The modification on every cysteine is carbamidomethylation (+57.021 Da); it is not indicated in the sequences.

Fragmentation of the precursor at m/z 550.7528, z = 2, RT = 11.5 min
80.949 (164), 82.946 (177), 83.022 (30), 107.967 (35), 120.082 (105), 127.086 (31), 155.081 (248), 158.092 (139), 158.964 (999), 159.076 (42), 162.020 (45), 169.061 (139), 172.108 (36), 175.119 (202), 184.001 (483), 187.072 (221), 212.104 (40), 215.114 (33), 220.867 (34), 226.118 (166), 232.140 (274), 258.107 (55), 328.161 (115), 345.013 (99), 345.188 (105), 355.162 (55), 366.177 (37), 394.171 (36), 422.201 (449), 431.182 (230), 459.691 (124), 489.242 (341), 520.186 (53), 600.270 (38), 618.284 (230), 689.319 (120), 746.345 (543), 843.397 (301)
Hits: {"EGAPGAEGSP[+15.9949]GR": "90%"}
Modified residues: oxidation on P10
Elemental formula: C43H69N15O19
Calculated monoisotopic mass: 1099.4894 Da
Bonds covered: 9 of 11
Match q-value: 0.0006
From protein: Collagen alpha-1(I) chain (COL1A1, P02452)
Residues: 1015-1026
Order taken from the database: E1-G2, G8-S9
Labelled peaks: 127.086 int(PG-28); 155.081 int(PG); 158.092 y1-17; 159.076 a2; 169.061 b2-18; 175.119 y1; 187.072 b2; 215.114 y2-17; 226.118 int(GAP); 232.140 y2; 258.107 b3; 328.161 y3-17; 345.188 y3; 355.162 b4; 394.171 b5-18; 422.201 y9^2; 489.242 y5; 600.270 y6-18; 618.284 y6; 689.319 y7; 746.345 y8; 843.397 y9

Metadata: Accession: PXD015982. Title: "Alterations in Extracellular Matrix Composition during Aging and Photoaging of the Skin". Organism of origin: Homo sapiens. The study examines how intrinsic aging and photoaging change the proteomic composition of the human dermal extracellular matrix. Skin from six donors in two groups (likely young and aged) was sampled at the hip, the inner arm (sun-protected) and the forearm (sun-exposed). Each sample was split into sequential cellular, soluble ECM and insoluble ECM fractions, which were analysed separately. Conditions of this sample: material: skin, hip; extract: cellular fraction (NaCl/CHAPS). For digestion, trypsin was used. Note that the instrument was LTQ Orbitrap Velos.